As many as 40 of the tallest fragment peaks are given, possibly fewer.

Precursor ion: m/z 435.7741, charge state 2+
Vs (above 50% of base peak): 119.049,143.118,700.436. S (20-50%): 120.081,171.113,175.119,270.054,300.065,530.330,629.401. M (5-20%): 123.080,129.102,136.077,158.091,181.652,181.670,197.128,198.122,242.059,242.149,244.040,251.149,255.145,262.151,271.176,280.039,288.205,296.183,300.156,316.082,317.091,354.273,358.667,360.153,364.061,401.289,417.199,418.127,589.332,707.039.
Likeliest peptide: GLAVELLR (prob. 0.99)
Mods: none
Molecular formula: C39H71N11O11
Theoretical neutral mass: 869.5335 Da
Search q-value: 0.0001
Source protein: YlxR domain-containing protein (Rv2840c, I6XFF7)
Residues: 11-18
Taxon: Mycobacterium tuberculosis
Measured neutral mass: 869.534 Da
Residues whose order the peaks leave open: G1-L2
Peak identities: 700.44 is y_6, 143.12 is a_2, 530.33 is y_4, 175.12 is y_1, 171.11 is b_2, 629.40 is y_5, 401.29 is y_3, 271.18 is y_2-NH3, 242.15 is b_3, 288.21 is y_2, 300.16 is AVE internal, 158.09 is y_1-NH3

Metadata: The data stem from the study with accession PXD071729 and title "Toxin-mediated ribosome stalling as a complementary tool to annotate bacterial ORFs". Species: Mycobacterium tuberculosis H37Rv. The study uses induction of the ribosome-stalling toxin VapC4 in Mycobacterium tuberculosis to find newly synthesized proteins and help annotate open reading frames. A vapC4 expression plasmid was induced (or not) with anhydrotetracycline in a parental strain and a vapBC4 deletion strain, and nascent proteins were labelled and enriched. Digested with trypsin. Mass spectrometer: Orbitrap Eclipse.